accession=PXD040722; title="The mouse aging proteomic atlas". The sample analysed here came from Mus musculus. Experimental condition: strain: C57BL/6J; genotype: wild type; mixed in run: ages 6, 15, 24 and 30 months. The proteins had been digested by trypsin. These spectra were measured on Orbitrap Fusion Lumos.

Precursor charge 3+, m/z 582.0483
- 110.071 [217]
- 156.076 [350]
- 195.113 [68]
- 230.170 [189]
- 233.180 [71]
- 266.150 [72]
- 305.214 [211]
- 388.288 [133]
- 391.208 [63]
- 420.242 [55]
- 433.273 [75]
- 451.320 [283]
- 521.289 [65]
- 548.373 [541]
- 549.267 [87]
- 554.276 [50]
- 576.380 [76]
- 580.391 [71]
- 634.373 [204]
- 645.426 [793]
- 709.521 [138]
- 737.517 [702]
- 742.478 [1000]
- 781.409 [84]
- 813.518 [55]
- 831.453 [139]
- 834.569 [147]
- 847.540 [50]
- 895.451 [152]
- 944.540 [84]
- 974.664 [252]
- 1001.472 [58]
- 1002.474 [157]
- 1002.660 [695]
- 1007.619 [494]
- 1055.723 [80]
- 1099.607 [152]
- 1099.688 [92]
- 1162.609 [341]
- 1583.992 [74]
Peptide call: [+304.2071]-K[+304.2071]PPAPPPK[+304.2071] - 0.99
Calculated mass: 1743.1229 Da
Bond coverage: 7 of 7
From protein: Pleckstrin homology domain-containing family O member 2 (Plekho2, Q8K124)
Location: 306-313
Taxon: Mus musculus
Measured neutral mass: 1743.123 Da
Fragment assignments:
195.113: PP internal
266.150: PPA internal
305.214: cleaved tag
451.320: y1
548.373: y2
645.426: y3
709.521: a1
737.517: b1
742.478: y4
813.518: y5
834.569: b2
974.664: a4
1002.660: b4
1007.619: y7